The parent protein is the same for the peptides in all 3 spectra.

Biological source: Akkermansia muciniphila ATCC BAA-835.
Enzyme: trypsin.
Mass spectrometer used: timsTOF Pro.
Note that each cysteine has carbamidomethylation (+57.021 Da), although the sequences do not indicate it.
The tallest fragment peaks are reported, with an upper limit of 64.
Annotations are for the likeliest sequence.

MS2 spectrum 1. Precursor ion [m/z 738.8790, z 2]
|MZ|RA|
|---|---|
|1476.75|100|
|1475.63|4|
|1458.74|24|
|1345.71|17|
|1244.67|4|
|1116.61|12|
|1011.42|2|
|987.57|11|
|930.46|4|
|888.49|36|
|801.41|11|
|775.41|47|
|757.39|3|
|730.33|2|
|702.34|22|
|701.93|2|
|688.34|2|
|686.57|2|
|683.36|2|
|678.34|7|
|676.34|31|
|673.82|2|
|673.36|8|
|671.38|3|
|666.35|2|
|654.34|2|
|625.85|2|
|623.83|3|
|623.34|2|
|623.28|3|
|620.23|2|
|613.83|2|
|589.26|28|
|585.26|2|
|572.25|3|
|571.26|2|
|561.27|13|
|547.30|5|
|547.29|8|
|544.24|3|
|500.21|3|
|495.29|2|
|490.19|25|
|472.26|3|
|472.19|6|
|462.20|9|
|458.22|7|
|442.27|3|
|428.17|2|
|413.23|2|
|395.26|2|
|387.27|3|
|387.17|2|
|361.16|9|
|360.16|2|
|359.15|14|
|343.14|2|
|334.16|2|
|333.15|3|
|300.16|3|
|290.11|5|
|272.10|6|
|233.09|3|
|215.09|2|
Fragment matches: y(3) +LVR 387.27 | y(4) +C 547.30 | y(5) +E 676.34 | y(6) +V 775.41 | y(7) +L 888.49 | y(8) +V 987.57 | y(9) +E 1116.61 | y(11) +GA 1244.67 | y(12) +T 1345.71 | y(12)++ 673.36 | b(2) +MT 233.09 | b(3) +G 290.11 | b(4) +A 361.16 | b(5) +E 490.19 | b(6) +V 589.26 | b(7) +L 702.34 | b(8) +V 801.41 | b(9) +E 930.46 | y(6)-H2O 757.39 | y(11)-H2O++ 613.83 | b(2)-H2O 215.09 | b(3)-H2O 272.10 | b(5)-H2O 472.19 | b(6)-H2O 571.26 | a(5) 462.20 | a(6) 561.27 | prec 1476.75 | internal-AEV 300.16
Leading candidate: MTGAEVLVECLVR
Confidence: near certain, 99%

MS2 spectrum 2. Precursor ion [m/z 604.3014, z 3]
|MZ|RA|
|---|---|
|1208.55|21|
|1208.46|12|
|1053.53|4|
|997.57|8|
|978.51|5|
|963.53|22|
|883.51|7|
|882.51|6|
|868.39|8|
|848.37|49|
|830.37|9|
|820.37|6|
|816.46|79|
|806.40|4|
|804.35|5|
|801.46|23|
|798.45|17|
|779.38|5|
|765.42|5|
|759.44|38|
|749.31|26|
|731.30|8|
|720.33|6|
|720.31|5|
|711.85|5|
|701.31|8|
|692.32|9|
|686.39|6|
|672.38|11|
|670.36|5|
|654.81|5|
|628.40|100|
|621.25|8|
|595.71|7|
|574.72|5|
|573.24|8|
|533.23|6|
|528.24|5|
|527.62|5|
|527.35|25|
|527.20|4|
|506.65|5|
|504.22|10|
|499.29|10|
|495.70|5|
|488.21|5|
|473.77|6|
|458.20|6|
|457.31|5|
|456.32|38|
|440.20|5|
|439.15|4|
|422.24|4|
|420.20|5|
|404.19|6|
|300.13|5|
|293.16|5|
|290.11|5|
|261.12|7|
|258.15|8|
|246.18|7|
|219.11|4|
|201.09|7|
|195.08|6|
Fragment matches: y(2) +VK 246.18 | y(4) +PI 456.32 | y(5) +A 527.35 | y(6) +T 628.40 | y(7) +M 759.44 | y(8) +G 816.46 | y(9) +F 963.53 | b(4) 404.19 | b(5) +E 533.23 | b(7) +TD 749.31 | b(8) +V 848.37 | y(8)-H2O 798.45 | b(7)-H2O 731.30 | b(8)-H2O 830.37 | internal-AF 219.11
Leading candidate: GAFQETDVFGMTAPIVK
Confidence: very likely, 90%

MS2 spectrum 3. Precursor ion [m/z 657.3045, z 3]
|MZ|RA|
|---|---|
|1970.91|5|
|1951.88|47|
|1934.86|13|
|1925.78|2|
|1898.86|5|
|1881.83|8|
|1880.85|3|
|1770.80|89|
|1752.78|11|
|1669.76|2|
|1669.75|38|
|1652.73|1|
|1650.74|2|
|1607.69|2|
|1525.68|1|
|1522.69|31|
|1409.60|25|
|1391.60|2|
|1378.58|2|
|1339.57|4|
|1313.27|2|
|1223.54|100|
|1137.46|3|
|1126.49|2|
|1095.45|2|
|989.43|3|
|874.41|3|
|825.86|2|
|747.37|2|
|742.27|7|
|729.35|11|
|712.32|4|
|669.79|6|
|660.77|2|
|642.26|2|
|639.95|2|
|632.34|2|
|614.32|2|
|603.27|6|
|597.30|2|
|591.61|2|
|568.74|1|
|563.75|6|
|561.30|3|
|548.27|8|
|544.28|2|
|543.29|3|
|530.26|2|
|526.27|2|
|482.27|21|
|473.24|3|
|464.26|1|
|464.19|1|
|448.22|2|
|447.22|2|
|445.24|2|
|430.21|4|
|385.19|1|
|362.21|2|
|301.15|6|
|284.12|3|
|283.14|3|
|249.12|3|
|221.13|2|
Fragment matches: y(4) 482.27 | y(5) +D 597.30 | y(7) +NY 874.41 | y(8) +D 989.43 | y(9) +H 1126.49 | y(9)++ 563.75 | y(10) +P 1223.54 | y(11)++ +D 669.79 | y(12) +A 1409.60 | y(13) +L 1522.69 | y(14) +F 1669.76 | y(15) +T 1770.80 | y(16) +Q 1898.86 | b(3) +AQT 301.15 | b(4) +F 448.22 | b(5) +L 561.30 | b(6) +A 632.34 | b(7) +D 747.37 | y(4)-H2O 464.26 | y(10)-H2O++ 603.27 | y(11)-H2O++ 660.77 | y(12)-H2O 1391.60 | y(14)-NH3 1652.73 | y(15)-H2O 1752.78 | y(16)-H2O 1880.85 | y(16)-NH3 1881.83 | b(3)-H2O 283.14 | b(3)-NH3 284.12 | b(4)-H2O 430.21 | b(5)-H2O 543.29 | b(5)-NH3 544.28 | b(6)-H2O 614.32 | b(7)-H2O 729.35 | internal-TF-CO 221.13 | internal-TF 249.12 | internal-FLAD 447.22 | internal-PHDN 464.19 | internal-PHDNYD 742.27
Leading candidate: AQTFLADPHDNYDPTHK
Confidence: near certain, 99%

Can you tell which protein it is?
Acetolactate synthase (Amuc_1650, B2UM25).

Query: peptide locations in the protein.
MTGAEVLVECLVR (16-28), GAFQETDVFGMTAPIVK (123-139), AQTFLADPHDNYDPTHK (508-524).

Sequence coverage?
Of 617 residues, they cover 47 (8%).